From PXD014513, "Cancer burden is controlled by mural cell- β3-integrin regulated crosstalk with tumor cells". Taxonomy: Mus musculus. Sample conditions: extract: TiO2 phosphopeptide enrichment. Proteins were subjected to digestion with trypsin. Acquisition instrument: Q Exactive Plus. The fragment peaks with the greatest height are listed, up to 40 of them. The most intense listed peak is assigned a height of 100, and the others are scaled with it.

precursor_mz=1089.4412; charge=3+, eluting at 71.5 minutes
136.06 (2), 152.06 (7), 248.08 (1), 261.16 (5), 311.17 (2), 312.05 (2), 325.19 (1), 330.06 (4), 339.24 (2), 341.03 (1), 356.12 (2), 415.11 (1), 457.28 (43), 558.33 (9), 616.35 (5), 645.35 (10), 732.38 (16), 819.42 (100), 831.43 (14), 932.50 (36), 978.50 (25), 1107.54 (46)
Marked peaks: 819.42 y8 | 1107.54 b9 | 457.28 y4 | 932.50 y9 | 978.50 b8 | 732.38 y7 | 831.43 b7 | 645.35 y6 | 558.33 y5 | 261.16 y2 | 616.35 b5 | 339.24 b3 | 311.17 PVN internal | 325.19 PIN internal
Putative peptide: KPINYSQFEDS(+79.97)GNDS(+79.97)DDDFISSSTPVNK
Confidence in the match: 90%
Modified residues: phosphorylation on S11 and phosphorylation on S15 | Molecular formula: C132H198N34O59P2 | Precursor mass error: +0.1 ppm | Explained intensity: 94% | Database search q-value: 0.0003 | Organism: Mus musculus | Neutral mass: 3265.302 Da